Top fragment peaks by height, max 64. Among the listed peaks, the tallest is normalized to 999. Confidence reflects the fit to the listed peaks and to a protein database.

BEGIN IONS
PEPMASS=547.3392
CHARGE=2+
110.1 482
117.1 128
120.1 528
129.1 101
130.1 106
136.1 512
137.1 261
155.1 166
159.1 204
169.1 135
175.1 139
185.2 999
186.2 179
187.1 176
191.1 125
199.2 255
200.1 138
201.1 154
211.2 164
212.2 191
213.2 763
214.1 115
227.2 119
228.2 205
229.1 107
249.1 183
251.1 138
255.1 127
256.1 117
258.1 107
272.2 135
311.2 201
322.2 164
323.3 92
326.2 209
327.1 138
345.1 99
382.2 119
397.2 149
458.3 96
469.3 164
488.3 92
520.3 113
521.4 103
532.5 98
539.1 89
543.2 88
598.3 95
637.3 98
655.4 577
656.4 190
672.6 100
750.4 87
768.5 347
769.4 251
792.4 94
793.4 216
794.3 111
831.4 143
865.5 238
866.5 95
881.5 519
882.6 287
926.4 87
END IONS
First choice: LVLLGESAVGK(+8), probability 99%
Modified residues: a heavy SILAC label on K11
Chemical formula: C43[13C]6H88N10[15N]2O15
Calculated mass: 1092.6634 Da
Bonds covered: 9 of 10
Measured neutral mass: 1092.664 Da
Annotated peaks:
ion	m/z
y1	155.1
a2	185.2
y2	212.2
b2	213.2
y3	311.2
b3	326.2
y4	382.2
y5	469.3
y6	598.3
y7-H2O	637.3
y7	655.4
y7 iso1	656.4
y8-H2O	750.4
y8	768.5
y9	881.5

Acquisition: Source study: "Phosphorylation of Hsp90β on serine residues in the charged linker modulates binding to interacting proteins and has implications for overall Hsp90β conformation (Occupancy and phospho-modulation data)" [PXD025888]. The sample comes from Homo sapiens. The peptides were measured on Orbitrap Fusion. Fragments were measured at unit resolution, so match them within 0.5 m/z.